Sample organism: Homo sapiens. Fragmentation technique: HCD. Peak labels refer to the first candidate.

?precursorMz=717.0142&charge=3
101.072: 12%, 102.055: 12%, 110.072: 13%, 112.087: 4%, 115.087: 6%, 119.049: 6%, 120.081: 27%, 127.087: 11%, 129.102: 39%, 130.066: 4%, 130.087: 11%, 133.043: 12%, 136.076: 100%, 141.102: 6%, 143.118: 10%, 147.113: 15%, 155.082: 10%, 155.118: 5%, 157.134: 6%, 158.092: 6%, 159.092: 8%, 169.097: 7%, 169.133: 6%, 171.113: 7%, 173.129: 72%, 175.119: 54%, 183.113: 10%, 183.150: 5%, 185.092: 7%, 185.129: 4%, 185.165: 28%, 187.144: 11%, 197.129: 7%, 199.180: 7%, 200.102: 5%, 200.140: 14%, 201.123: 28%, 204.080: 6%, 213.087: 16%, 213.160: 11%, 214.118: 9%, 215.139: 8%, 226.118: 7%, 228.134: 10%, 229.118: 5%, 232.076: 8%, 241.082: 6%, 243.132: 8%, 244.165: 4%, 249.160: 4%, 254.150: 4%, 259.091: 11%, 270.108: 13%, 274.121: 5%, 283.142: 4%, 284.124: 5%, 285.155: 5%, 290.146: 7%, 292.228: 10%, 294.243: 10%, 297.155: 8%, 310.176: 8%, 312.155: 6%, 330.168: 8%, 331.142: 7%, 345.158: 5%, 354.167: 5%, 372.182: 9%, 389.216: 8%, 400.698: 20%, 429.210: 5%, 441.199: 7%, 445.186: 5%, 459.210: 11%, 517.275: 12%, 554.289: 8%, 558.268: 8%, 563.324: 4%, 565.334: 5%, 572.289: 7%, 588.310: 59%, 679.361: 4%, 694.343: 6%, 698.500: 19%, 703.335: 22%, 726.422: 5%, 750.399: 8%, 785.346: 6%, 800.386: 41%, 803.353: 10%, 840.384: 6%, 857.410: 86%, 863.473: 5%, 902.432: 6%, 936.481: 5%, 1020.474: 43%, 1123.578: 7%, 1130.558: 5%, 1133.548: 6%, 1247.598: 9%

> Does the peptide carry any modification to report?
Yes, carbamidomethylation on C6.

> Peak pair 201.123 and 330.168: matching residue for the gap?
Observed difference: 129.045. Matching residue: glutamate (E). Residue mass: 129.043.

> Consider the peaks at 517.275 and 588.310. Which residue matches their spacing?
Taking the difference yields 71.035, in agreement with alanine (A), residue mass 71.037.

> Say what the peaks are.
y1 (175.119), y2 (290.146), y3 (389.216), y4 (517.275), y5 (588.310), y6 (703.335), y7 (800.386), y7++ (400.698), y8 (857.410), y8++ (429.210), y9 (1020.474), y10 (1133.548), y11 (1247.598), b2 (201.123), b3 (330.168), b4 (459.210), b5 (572.289), b7 (803.353), b8 (902.432), y1-NH3 (158.092), y3-NH3 (372.182), y8-NH3 (840.384), b2-H2O (183.113), b3-H2O (312.155), b4-H2O (441.199), b5-H2O (554.289), b7-H2O (785.346), a2 (173.129), internal GP-CO (127.087), internal AV-CO (143.118), internal GP (155.082), internal AV (171.113), internal PD-CO (185.092), internal AQ (200.102), internal NL-CO (200.140), internal C(cam)A-CO (204.080), internal PD (213.087), internal VN (214.118), internal IE-CO (215.139), internal NL (228.134), internal C(cam)A (232.076), internal EE-H2O (241.082), internal IE (243.132), internal EE (259.091), internal GPD (270.108), internal LC(cam) (274.121), internal PDA (284.124), internal AVN (285.155), internal C(cam)AV (331.142), internal LC(cam)A (345.158), internal C(cam)AVN (445.186), imm(Q) (101.072), imm(E) (102.055), imm(R-NH3) (112.087), imm(C(cam)) (133.043), imm(Y) (136.076)

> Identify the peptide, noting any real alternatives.
SIEELC(cam)AVNLYGPDAQVDR - 99%